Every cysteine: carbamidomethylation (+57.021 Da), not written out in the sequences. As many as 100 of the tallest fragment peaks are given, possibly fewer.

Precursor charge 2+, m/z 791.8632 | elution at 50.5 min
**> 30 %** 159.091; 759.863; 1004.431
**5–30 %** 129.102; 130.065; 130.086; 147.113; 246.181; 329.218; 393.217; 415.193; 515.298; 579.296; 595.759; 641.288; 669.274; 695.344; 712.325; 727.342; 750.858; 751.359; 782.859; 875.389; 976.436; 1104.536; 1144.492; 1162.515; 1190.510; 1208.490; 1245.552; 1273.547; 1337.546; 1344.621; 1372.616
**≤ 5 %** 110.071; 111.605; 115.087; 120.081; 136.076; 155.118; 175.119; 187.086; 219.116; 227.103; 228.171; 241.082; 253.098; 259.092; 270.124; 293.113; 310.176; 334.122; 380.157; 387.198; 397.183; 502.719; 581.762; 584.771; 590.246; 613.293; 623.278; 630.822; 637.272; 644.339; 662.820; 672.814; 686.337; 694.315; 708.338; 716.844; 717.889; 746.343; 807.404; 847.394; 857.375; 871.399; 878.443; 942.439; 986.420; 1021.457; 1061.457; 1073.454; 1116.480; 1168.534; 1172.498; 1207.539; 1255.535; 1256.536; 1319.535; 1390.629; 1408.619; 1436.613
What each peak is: y1 +K (147.11); y2 +V (246.18); y3 +M(+15.99) (393.22); y4 +W (579.30); y5 +E (708.34); y6 +Y (871.40); y7 +A (942.44); y9 +PE (1168.53); y9++ (584.77); y10++ +R (662.82); y11++ +E (727.34); b2 +EE (259.09); b3 +R (415.19); b5 +PE (641.29); b6 +A (712.33); b7 +Y (875.39); b8 +E (1004.43); b8++ (502.72); b9 +W (1190.51); b9++ (595.76); b10 +M(+15.99) (1337.55); b10++ (669.27); b11 +V (1436.61); y1-H2O (129.10); y1-NH3 (130.09); y2-H2O (228.17); y3-CH4SO (329.22); y4-CH4SO (515.30); y5-CH4SO (644.34); y6-CH4SO (807.40); y7-CH4SO (878.44); y9-CH4SO (1104.54); y10-CH4SO++ (630.82); y11-CH4SO++ (695.34); b2-H2O (241.08); b3-H2O (397.18); b5-H2O (623.28); b6-H2O (694.32); b7-H2O (857.38); b8-H2O (986.42); b9-H2O (1172.50); b10-CH4SO (1273.55); b10-H2O (1319.54); b11-CH4SO (1372.62); a3 (387.20); a5 (613.29); a7 (847.39); a8 (976.44); a9 (1162.52); a11 (1408.62); p-CH4SO++ (759.86); p-H2O++ (782.86); int. PE (227.10); int. YE (293.11); int. WM(+15.99) (334.12); int. PEAYE (590.25); Y immonium (136.08); W immonium (159.09)
Candidates:
- EERPEAYEWM(+15.99)VK, very strong, 99%
Formula: C70H103N17O23S
Theoretical neutral mass: 1581.7133 Da
Precursor error: -0.9 ppm
Intensity explained: 81%
Cleavages seen: 10 of 11
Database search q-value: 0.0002
Neutral mass: 1581.712 Da
Order not shown by the fragments: P4-E5

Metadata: Peptides were generated by digestion with trypsin. Note that the data were acquired on Orbitrap Exploris 480 with HCD fragmentation.